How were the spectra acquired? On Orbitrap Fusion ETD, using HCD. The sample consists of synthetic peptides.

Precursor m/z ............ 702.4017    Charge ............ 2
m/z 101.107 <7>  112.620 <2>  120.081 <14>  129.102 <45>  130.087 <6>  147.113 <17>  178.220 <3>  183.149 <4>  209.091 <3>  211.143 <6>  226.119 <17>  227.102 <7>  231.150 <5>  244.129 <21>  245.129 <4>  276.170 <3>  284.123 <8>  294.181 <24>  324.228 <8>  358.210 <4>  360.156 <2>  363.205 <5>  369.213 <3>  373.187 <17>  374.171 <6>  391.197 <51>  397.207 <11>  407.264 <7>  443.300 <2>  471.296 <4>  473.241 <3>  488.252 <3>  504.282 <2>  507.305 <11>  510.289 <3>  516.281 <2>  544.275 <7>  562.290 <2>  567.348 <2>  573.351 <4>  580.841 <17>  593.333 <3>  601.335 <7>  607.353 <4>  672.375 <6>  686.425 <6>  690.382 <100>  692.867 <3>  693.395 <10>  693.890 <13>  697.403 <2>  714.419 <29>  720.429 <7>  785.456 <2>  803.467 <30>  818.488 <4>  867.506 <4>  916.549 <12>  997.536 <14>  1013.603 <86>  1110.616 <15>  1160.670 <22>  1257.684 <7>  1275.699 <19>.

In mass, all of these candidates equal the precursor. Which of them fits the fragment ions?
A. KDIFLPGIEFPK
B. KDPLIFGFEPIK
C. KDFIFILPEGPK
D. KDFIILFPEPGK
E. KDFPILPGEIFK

Candidate E, KDFPILPGEIFK.

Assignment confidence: 99%
Fragment matches: 101.107 = a1, 120.081 = immonium F, 129.102 = y1-H2O, 130.087 = y1-NH3, 147.113 = y1, 183.149 = internal PI-CO, 211.143 = internal PI, 226.119 = b2-H2O, 227.102 = b2-NH3, 244.129 = b2, 245.129 = internal FP, 276.170 = y2-H2O, 284.123 = internal PGE, 294.181 = y2, 324.228 = internal PIL, 358.210 = internal FPI, 360.156 = internal DFP, 363.205 = a3, 373.187 = b3-H2O, 374.171 = b3-NH3, 391.197 = b3, 397.207 = internal LPGE, 407.264 = y3, 471.296 = internal FPIL, 473.241 = internal DFPI, 488.252 = b4, 507.305 = y9²⁺, 544.275 = internal PGEIF, 580.841 = y10²⁺, 593.333 = y5, 601.335 = b5, 607.353 = internal PILPGE, 672.375 = y6-H2O, 686.425 = a6, 690.382 = y6, 693.395 = precursor-H2O²⁺, 693.890 = precursor-NH3²⁺, 714.419 = b6, 785.456 = y7-H2O, 803.467 = y7, 916.549 = y8, 997.536 = b9, 1013.603 = y9, 1110.616 = b10, 1160.670 = y10, 1257.684 = b11, 1275.699 = y11